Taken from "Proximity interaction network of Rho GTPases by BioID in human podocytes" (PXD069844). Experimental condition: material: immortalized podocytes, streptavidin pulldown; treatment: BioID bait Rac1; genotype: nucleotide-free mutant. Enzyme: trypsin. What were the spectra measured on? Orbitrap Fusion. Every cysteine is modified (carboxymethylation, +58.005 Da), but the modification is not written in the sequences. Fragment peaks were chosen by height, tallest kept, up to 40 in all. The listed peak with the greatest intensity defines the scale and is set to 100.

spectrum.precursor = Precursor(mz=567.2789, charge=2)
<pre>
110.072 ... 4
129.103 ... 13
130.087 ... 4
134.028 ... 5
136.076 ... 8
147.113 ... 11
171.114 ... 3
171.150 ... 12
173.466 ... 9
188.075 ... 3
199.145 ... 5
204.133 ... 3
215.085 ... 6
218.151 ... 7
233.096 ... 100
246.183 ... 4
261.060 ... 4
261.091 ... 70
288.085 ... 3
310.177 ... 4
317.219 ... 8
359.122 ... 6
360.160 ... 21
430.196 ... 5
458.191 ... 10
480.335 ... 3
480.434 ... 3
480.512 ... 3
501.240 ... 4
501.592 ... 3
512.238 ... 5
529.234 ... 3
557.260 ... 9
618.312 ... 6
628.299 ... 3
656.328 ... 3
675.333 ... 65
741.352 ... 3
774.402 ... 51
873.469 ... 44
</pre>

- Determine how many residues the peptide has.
  Number of residues: 10.

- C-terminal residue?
  Lysine (K)

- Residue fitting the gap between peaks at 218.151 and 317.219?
  They sit 99.068 apart, and that matches valine (V) (residue mass 99.068).

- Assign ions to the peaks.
  129.103: y1-H2O+; 130.087: y1-NH3+; 147.113: y1+; 171.114: int VA; 218.151: y2+; 233.096: a2+; 261.091: b2+; 317.219: y3+; 360.160: b3+; 458.191: int NDDL; 774.402: y7+; 873.469: y8+

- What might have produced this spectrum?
  VCVNDDLVAK (near certain, 99%)

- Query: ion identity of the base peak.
  Peak m/z 233.096 -> a2+: the first 2 residues (VC), charge 1+, minus CO.

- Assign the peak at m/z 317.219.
  For m/z 317.219, the assignment is y3+: the last 3 residues (VAK), charge 1+.

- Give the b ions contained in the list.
  b2 and b3.